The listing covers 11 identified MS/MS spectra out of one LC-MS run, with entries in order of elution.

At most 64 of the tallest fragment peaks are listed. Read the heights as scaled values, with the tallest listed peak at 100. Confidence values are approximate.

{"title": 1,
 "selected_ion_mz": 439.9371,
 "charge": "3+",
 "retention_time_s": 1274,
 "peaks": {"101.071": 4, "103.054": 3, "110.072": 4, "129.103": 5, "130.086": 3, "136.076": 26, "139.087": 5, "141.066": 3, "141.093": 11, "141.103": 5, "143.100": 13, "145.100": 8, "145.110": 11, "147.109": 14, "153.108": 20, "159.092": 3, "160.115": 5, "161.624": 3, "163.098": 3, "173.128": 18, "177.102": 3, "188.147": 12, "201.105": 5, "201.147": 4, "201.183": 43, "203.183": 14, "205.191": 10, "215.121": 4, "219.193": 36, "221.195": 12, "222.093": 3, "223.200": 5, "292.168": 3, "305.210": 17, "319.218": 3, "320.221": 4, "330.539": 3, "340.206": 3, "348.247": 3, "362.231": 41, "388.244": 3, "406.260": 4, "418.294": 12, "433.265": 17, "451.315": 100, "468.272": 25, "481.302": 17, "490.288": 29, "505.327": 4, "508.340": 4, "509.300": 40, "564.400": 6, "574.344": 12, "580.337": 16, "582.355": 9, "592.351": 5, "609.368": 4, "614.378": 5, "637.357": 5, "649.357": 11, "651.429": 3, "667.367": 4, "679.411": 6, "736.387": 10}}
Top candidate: [+304.2054]-GFASSIK[+304.2054] 85%
PTMs: an iTRAQ 8-plex tag on the N-terminus and an iTRAQ 8-plex tag on K7
Calculated mass: 1316.7914 Da
Mass error: -1.4 ppm
Order not shown by the fragments: none
Assigned peaks: 305.21: tag ion, 362.23: b1, 451.32: y1, 481.30: a2, 509.30: b2, 564.40: y2, 580.34: b3, 649.36: b4-H2O, 651.43: y3, 667.37: b4, 736.39: b5-H2O

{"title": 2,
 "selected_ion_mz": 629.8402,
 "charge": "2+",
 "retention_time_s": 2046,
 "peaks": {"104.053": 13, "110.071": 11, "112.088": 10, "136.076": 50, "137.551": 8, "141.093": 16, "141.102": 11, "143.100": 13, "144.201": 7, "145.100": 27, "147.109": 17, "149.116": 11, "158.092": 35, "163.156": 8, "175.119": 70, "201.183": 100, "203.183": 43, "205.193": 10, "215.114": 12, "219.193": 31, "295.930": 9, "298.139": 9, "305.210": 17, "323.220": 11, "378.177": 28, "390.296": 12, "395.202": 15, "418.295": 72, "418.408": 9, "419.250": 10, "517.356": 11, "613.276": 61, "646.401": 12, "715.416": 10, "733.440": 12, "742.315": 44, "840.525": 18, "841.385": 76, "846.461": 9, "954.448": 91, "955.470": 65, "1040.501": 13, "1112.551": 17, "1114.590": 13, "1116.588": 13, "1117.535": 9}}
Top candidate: [+304.2054]-IVESMYGR 90%
PTMs: an iTRAQ 8-plex tag on the N-terminus
Calculated mass: 1257.6694 Da
Mass error: -2.8 ppm
Order not shown by the fragments: Y6-G7
Assigned peaks: 104.05: imm. M, 112.09: imm. R-NH3, 136.08: imm. Y, 158.09: y1-NH3, 175.12: y1, 215.11: y2-NH3, 298.14: y5-H2O^2, 305.21: tag ion, 378.18: y3-NH3, 390.30: a1, 395.20: y3, 418.30: b1, 517.36: b2, 613.28: y5, 646.40: b3, 715.42: b4-H2O, 733.44: b4, 742.32: y6, 841.39: y7, 846.46: b5-H2O

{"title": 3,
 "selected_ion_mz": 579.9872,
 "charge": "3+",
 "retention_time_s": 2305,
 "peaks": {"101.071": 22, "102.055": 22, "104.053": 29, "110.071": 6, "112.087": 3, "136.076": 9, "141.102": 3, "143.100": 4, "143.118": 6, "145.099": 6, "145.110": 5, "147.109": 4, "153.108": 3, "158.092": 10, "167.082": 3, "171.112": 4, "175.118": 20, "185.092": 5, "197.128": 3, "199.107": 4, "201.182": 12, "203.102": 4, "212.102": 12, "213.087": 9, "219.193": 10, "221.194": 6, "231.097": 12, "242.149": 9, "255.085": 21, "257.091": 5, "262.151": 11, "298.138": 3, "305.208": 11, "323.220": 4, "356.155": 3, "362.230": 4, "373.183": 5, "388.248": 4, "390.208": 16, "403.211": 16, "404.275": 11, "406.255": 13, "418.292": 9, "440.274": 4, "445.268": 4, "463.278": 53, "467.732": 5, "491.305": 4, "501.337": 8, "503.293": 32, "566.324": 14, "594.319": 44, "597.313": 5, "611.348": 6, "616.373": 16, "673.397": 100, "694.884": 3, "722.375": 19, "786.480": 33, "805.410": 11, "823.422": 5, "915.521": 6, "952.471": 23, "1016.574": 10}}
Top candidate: [+304.2054]-TGMQTEIGIIQSR 99%
PTMs: an iTRAQ 8-plex tag on the N-terminus
Calculated mass: 1736.9398 Da
Mass error: -0.0 ppm
Order not shown by the fragments: none
Assigned peaks: 101.07: imm. Q, 102.06: imm. E, 104.05: imm. M, 112.09: imm. R-NH3, 143.12: internal IG-CO, 158.09: y1-NH3, 171.11: internal IG, 175.12: y1, 203.10: internal TE-CO, 213.09: internal TE-H2O, 231.10: internal TE, 242.15: internal IQ, 262.15: y2, 305.21: tag ion, 373.18: y3-NH3, 390.21: y3, 406.26: b1, 445.27: b2-H2O, 463.28: b2, 503.29: y4, 566.32: a3, 594.32: b3, 616.37: y5, 673.40: y6, 722.38: b4, 786.48: y7, 805.41: b5-H2O, 823.42: b5, 915.52: y8, 952.47: b6, 1016.57: y9

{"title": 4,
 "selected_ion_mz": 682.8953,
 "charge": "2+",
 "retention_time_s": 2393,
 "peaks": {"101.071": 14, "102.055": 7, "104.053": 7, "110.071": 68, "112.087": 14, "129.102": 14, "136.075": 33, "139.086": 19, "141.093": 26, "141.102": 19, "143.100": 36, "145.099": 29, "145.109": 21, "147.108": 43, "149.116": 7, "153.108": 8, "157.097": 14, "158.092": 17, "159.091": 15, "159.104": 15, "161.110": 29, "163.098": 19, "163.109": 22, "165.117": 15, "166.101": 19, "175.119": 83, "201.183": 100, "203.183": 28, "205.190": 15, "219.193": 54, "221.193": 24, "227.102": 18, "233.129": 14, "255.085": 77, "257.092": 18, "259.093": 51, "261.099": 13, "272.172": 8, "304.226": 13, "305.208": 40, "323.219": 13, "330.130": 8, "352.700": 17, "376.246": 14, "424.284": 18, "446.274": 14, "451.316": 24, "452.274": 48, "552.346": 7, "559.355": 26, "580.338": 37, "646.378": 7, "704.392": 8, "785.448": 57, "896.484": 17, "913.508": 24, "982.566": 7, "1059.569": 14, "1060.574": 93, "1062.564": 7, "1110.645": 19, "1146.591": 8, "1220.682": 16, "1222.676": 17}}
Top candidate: [+304.2054]-FQPELGTLR 85%
PTMs: an iTRAQ 8-plex tag on the N-terminus
Calculated mass: 1363.7767 Da
Mass error: -0.4 ppm
Order not shown by the fragments: P3-E4, G6-L8
Assigned peaks: 101.07: imm. Q, 102.06: imm. E, 112.09: imm. R-NH3, 158.09: y1-NH3, 175.12: y1, 424.28: a1, 446.27: y4, 552.35: a2, 559.36: y5, 580.34: b2, 785.45: y7, 896.48: y8-NH3, 913.51: y8, 1059.57: b7-H2O

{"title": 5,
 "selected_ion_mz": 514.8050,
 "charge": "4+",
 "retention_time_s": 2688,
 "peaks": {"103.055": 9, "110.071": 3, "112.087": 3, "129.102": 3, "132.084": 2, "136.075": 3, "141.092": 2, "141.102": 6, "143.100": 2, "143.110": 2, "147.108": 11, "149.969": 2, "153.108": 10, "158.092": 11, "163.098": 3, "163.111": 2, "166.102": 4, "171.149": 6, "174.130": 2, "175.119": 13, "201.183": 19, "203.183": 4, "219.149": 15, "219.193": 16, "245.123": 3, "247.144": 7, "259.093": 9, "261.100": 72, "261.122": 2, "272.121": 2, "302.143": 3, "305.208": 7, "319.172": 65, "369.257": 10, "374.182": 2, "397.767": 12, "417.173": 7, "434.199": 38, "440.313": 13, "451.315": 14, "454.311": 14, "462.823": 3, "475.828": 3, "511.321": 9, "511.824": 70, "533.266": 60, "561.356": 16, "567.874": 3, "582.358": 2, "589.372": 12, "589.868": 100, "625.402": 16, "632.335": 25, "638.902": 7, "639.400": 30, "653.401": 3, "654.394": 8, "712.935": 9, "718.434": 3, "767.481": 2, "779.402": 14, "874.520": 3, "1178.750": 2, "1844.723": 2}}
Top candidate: [+304.2054]-K[+304.2054]GIDVGVFVVDGSR 99%
PTMs: an iTRAQ 8-plex tag on the N-terminus and an iTRAQ 8-plex tag on K1
Calculated mass: 2055.1938 Da
Mass error: -1.4 ppm
Order not shown by the fragments: G12-S13
Assigned peaks: 112.09: imm. R-NH3, 158.09: y1-NH3, 175.12: y1, 219.15: internal VF-CO, 245.12: y2-NH3, 247.14: internal VF, 272.12: internal DVG, 302.14: y3-NH3, 319.17: y3, 369.26: b1^2, 397.77: b2^2, 417.17: y4-NH3, 434.20: y4, 454.31: b3^2, 511.82: b4^2, 533.27: y5, 561.36: b5^2, 589.87: b6^2, 632.34: y6, 639.40: b7^2, 712.94: b8^2, 779.40: y7, 1178.75: b6

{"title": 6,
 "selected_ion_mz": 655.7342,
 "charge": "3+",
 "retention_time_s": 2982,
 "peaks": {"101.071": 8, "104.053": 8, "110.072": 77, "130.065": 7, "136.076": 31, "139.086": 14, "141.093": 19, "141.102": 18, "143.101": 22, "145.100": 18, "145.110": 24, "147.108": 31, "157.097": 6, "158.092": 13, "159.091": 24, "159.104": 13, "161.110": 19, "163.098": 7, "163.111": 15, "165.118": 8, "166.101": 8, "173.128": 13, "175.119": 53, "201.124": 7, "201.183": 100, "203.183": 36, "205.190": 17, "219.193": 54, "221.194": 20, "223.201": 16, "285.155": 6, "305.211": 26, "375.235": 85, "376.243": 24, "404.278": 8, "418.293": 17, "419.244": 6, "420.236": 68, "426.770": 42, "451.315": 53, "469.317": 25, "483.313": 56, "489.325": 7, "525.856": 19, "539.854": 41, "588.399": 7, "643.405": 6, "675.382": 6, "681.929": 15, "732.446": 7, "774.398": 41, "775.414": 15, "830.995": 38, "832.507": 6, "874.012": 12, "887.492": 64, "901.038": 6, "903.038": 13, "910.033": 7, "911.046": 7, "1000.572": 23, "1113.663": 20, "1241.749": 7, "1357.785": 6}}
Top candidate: [+304.2054]-DK[+304.2054]LILGNIDSLR 98%
PTMs: an iTRAQ 8-plex tag on the N-terminus and an iTRAQ 8-plex tag on K2
Calculated mass: 1964.1880 Da
Mass error: -3.7 ppm
Order not shown by the fragments: G6-N7, I8-D9, S10-L11
Assigned peaks: 158.09: y1-NH3, 175.12: y1, 285.16: internal LGN, 305.21: tag ion, 375.24: y3, 420.24: b1, 426.77: b2^2, 483.31: b3^2, 539.85: b4^2, 681.93: b7^2, 774.40: y7, 831.00: b10-NH3^2, 887.49: y8, 1000.57: y9, 1113.66: y10

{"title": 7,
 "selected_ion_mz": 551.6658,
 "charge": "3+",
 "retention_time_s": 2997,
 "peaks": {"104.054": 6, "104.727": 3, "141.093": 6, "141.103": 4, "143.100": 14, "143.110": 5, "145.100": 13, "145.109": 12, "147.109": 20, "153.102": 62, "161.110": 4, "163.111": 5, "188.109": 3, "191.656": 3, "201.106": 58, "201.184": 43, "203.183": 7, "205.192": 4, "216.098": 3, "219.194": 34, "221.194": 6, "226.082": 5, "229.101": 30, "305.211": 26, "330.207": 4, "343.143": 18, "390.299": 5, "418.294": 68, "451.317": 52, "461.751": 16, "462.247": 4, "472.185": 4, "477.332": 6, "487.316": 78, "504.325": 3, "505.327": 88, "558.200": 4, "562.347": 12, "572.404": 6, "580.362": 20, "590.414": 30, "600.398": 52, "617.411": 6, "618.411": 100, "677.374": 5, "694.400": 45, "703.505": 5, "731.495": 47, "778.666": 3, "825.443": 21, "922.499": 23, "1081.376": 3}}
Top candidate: [+304.2054]-LSLIPMNEK[+304.2054] 99%
PTMs: an iTRAQ 8-plex tag on the N-terminus and an iTRAQ 8-plex tag on K9
Calculated mass: 1651.9792 Da
Mass error: -2.2 ppm
Order not shown by the fragments: none
Assigned peaks: 104.05: imm. M, 201.11: internal PM-CO, 229.10: internal PM, 305.21: tag ion, 343.14: internal PMN, 390.30: a1, 418.29: b1, 451.32: y1, 461.75: y5^2, 472.19: internal PMNE, 477.33: a2, 487.32: b2-H2O, 505.33: b2, 562.35: y2-H2O, 580.36: y2, 590.41: a3, 600.40: b3-H2O, 618.41: b3, 677.37: y3-NH3, 694.40: y3, 703.51: a4, 731.50: b4, 825.44: y4, 922.50: y5

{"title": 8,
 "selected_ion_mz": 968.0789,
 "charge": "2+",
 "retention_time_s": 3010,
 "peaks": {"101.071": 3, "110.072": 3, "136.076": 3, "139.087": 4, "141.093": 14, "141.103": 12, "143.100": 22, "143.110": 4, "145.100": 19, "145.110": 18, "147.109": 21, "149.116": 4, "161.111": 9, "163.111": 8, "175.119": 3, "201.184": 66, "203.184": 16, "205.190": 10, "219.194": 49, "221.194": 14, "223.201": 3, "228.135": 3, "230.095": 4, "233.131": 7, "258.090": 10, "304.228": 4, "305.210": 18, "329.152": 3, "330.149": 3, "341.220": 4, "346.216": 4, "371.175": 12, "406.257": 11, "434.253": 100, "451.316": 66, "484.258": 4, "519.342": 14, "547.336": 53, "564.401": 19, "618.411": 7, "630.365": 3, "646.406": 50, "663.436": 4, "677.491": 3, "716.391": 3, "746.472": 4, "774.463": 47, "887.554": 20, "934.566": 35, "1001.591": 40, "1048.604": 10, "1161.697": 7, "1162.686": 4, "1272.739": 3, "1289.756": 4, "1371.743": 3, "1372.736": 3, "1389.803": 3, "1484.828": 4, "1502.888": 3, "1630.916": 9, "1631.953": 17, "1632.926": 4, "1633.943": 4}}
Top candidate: [+304.2054]-EIVQLNPC[+57.0215]LIK[+304.2054] 99%
PTMs: an iTRAQ 8-plex tag on the N-terminus, carbamidomethylation on C8 and an iTRAQ 8-plex tag on K11
Calculated mass: 1934.1484 Da
Mass error: -2.7 ppm
Order not shown by the fragments: P7-C8
Assigned peaks: 101.07: imm. Q, 228.14: internal VQ, 230.10: internal PC[+57.0215]-CO, 258.09: internal PC[+57.0215], 305.21: tag ion, 341.22: internal IVQ, 371.18: internal PC[+57.0215]L, 406.26: a1, 434.25: b1, 451.32: y1, 484.26: internal PC[+57.0215]LI, 519.34: a2, 547.34: b2, 564.40: y2, 618.41: a3, 646.41: b3, 677.49: y3, 746.47: a4, 774.46: b4, 887.55: b5, 934.57: y5, 1001.59: b6, 1048.60: y6, 1161.70: y7, 1272.74: y8-NH3, 1289.76: y8, 1371.74: b9, 1372.74: b9 iso1, 1484.83: b10

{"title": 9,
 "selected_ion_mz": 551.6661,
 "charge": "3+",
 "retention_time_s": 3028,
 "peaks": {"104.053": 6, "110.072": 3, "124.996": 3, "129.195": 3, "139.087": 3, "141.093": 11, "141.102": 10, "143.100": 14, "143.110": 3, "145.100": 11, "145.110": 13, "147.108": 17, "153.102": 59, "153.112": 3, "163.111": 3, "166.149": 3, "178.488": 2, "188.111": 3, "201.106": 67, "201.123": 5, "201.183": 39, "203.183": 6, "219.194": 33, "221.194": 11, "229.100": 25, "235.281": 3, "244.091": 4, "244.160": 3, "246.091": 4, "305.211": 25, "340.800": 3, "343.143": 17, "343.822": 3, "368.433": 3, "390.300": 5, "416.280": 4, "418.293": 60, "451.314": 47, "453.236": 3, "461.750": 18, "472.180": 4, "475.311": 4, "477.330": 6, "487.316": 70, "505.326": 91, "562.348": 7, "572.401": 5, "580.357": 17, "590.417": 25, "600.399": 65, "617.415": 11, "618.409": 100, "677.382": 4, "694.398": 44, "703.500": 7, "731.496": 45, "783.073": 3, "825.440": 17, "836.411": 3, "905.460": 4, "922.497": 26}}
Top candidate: [+304.2054]-LSLIPMNEK[+304.2054] 99%
PTMs: an iTRAQ 8-plex tag on the N-terminus and an iTRAQ 8-plex tag on K9
Calculated mass: 1651.9792 Da
Mass error: -1.7 ppm
Order not shown by the fragments: none
Assigned peaks: 104.05: imm. M, 201.11: internal PM-CO, 201.12: internal SL, 229.10: internal PM, 244.09: internal NE, 246.09: internal MN, 305.21: tag ion, 343.14: internal PMN, 390.30: a1, 418.29: b1, 451.31: y1, 453.24: y5-NH3^2, 461.75: y5^2, 472.18: internal PMNE, 477.33: a2, 487.32: b2-H2O, 505.33: b2, 562.35: y2-H2O, 580.36: y2, 590.42: a3, 600.40: b3-H2O, 618.41: b3, 694.40: y3, 703.50: a4, 731.50: b4, 825.44: y4, 905.46: y5-NH3, 922.50: y5

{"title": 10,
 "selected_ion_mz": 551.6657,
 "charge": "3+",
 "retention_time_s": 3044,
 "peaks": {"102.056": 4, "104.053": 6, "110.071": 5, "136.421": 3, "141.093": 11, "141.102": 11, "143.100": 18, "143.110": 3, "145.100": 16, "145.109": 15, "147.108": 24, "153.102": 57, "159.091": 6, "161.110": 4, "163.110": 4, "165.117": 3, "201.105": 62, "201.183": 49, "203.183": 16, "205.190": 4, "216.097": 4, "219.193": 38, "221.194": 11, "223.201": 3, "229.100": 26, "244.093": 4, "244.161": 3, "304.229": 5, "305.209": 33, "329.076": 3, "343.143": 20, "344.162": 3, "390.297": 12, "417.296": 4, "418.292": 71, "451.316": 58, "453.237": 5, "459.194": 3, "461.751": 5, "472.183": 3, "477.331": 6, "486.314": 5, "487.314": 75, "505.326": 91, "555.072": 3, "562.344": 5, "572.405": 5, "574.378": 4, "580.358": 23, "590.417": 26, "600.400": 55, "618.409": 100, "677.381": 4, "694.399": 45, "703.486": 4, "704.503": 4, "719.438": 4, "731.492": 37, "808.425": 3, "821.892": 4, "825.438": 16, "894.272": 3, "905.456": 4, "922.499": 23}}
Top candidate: [+304.2054]-LSLIPMNEK[+304.2054] 99%
PTMs: an iTRAQ 8-plex tag on the N-terminus and an iTRAQ 8-plex tag on K9
Calculated mass: 1651.9792 Da
Mass error: -2.4 ppm
Order not shown by the fragments: none
Assigned peaks: 102.06: imm. E, 104.05: imm. M, 201.11: internal PM-CO, 216.10: internal NE-CO, 229.10: internal PM, 244.09: internal NE, 305.21: tag ion, 343.14: internal PMN, 390.30: a1, 418.29: b1, 451.32: y1, 453.24: y5-NH3^2, 461.75: y5^2, 472.18: internal PMNE, 477.33: a2, 487.31: b2-H2O, 505.33: b2, 562.34: y2-H2O, 580.36: y2, 590.42: a3, 600.40: b3-H2O, 618.41: b3, 694.40: y3, 731.49: b4, 825.44: y4, 922.50: y5

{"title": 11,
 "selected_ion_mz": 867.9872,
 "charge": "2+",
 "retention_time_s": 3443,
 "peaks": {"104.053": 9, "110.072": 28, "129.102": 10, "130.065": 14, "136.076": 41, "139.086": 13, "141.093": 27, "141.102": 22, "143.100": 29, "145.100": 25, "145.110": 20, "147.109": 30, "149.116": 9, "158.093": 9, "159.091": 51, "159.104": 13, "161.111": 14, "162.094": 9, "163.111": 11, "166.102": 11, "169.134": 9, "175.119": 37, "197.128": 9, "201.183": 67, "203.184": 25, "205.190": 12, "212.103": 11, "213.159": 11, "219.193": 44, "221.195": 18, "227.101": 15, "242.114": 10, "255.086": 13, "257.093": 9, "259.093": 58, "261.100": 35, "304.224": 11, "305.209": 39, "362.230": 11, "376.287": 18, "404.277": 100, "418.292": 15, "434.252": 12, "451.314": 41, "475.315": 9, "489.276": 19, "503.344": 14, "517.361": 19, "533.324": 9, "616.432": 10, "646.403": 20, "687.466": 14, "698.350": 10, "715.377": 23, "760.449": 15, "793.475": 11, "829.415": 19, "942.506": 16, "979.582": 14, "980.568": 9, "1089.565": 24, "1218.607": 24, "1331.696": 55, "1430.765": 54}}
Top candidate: [+304.2054]-VLEFINPELNSR 99%
PTMs: an iTRAQ 8-plex tag on the N-terminus
Calculated mass: 1733.9619 Da
Mass error: -1.2 ppm
Order not shown by the fragments: P7-E8, L9-S11
Assigned peaks: 158.09: y1-NH3, 175.12: y1, 305.21: tag ion, 376.29: a1, 404.28: b1, 489.28: y4, 517.36: b2, 646.40: b3, 698.35: y6-NH3, 715.38: y6, 793.48: b4, 829.42: y7, 942.51: y8, 1089.57: y9, 1218.61: y10, 1331.70: y11

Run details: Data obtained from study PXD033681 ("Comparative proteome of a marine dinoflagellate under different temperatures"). The sample analysed here came from Prorocentrum donghaiense. Recorded for this sample: material: cells; medium: K medium in filtered seawater (30 psu); itraq mix: 19, 22, 25 and 28 °C, two biological replicates each. The digestion used trypsin. Spectra were acquired by HCD fragmentation; the instrument was Q Exactive.